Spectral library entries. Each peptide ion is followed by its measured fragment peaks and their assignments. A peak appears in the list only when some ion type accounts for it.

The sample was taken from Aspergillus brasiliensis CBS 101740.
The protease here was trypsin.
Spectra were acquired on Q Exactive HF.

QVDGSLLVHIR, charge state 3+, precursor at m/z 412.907
	86.097 -- 619 <Imm-L/I>
	101.071 -- 75 <a(1)+>
	110.071 -- 84 <Imm-H>
	112.087 -- 30 <Imm-R-NH3>
	145.060 -- 48 <int GS>
	173.055 -- 89 <int DG>
	173.128 -- 94 <int SL-CO>
	175.119 -- 288 <y(1)+>
	183.113 -- 999 <int SL-H2O>
	199.181 -- 38 <int LL-CO>
	200.140 -- 166 <a(2)+>
	201.123 -- 56 <int SL>
	210.123 -- 66 <b(2)-H2O+>
	211.108 -- 134 <b(2)-NH3+>
	213.134 -- 231 <y(3)++>
	227.175 -- 38 <int LL>
	237.134 -- 53 <int VH>
	242.076 -- 127 <int DGS-H2O>
	260.087 -- 174 <int DGS>
	262.668 -- 150 <y(4)++>
	271.175 -- 33 <y(2)-NH3+>
	288.203 -- 146 <y(2)+>
	319.208 -- 94 <y(5)++>
	350.217 -- 68 <int LVH>
	373.168 -- 40 <int DGSL>
	375.752 -- 64 <y(6)++>
	406.901 -- 47 <precursor-H2O+++>
	408.235 -- 76 <y(3)-NH3+>
	425.261 -- 678 <y(3)+>
	469.201 -- 179 <b(5)-H2O+>
	505.292 -- 37 <y(9)++>
	524.329 -- 828 <y(4)+>
	582.285 -- 146 <b(6)-H2O+>
	620.381 -- 35 <y(5)-NH3+>
	637.411 -- 493 <y(5)+>
	695.371 -- 60 <b(7)-H2O+>
	750.497 -- 127 <y(6)+>
	894.548 -- 40 <y(8)+>
Reliability: 0.99